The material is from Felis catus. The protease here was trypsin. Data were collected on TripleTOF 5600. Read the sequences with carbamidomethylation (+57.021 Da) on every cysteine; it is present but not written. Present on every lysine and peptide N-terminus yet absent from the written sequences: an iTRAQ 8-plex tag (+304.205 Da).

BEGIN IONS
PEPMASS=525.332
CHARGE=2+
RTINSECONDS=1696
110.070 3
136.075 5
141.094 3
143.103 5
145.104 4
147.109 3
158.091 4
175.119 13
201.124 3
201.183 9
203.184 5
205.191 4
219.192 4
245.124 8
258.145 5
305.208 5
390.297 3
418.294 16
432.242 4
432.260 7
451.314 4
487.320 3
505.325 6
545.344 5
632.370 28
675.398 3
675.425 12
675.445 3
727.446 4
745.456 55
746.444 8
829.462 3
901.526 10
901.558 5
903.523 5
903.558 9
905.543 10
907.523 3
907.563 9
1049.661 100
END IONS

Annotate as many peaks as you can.
175.119: y1 +R, 432.260: y4 +GLS, 545.344: y5 +L, 632.370: y6 +S, 418.294: b1 +L, 505.325: b2 +S, 675.425: b4 +LG, 158.091: y1-17, 245.124: y2-17, 487.320: b2-18, 390.297: a1, 1049.661: precursor, 258.145: int SLG

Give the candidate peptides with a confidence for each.
LSLGLSR
Match confidence: 99%

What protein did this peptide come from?
PDZ and LIM domain protein 7 (PDLIM7, A0ABI7Y8F4), residues 77 to 83.